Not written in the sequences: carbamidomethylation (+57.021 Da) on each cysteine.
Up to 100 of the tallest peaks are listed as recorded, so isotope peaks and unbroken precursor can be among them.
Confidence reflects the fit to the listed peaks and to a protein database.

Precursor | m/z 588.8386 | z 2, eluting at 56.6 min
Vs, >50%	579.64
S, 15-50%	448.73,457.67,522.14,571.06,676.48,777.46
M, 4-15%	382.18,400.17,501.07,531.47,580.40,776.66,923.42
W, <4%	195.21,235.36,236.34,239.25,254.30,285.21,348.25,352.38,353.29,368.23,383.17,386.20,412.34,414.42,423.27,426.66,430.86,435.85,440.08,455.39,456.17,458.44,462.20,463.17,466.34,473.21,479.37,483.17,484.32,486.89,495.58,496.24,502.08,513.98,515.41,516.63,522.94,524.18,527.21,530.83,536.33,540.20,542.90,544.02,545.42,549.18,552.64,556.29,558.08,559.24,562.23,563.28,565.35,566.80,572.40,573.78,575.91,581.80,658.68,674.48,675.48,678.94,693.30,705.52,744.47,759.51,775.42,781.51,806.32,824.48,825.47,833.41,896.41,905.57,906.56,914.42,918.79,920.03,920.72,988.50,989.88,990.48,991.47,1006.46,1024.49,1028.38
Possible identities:
1. DFHTPIIVTK[Label:13C(6)] | 99%
Molecular formula: C49[13C]6H87N13O15 | Mass error: -1.6 ppm | Matched intensity: 43% | Cleavages seen: 6 of 9 | Protein: PDZ and LIM domain protein 2 (Pdlim2, Q8R1G6) | Taxon: Mus musculus
What each peak is: 382.18 -> b3-H2O | 383.17 -> b3-H2O isotope | 400.17 -> b3 | 448.73 -> y8-H2O 2+ | 457.67 -> y8 2+ | 501.07 -> b4 | 502.08 -> b4 isotope | 531.47 -> y9 2+ | 562.23 -> y5-NH3 | 563.28 -> y5-NH3 isotope | 676.48 -> y6 | 777.46 -> y7 | 824.48 -> b7 | 825.47 -> b7 isotope | 905.57 -> b8-H2O | 906.56 -> b8-H2O isotope | 914.42 -> y8 | 923.42 -> b8

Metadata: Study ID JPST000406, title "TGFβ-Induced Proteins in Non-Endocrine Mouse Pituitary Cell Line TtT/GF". Species of origin: Mus musculus. Sample conditions: strain: TtT/GF; material: cultured cells; silac mix: vehicle (light) and SB431542 TGFβ receptor I inhibitor (heavy); fraction: fraction 15. Proteins were proteolysed with trypsin. Source instrument: LTQ Orbitrap. Low-resolution MS/MS; allow 0.5 m/z on fragment masses.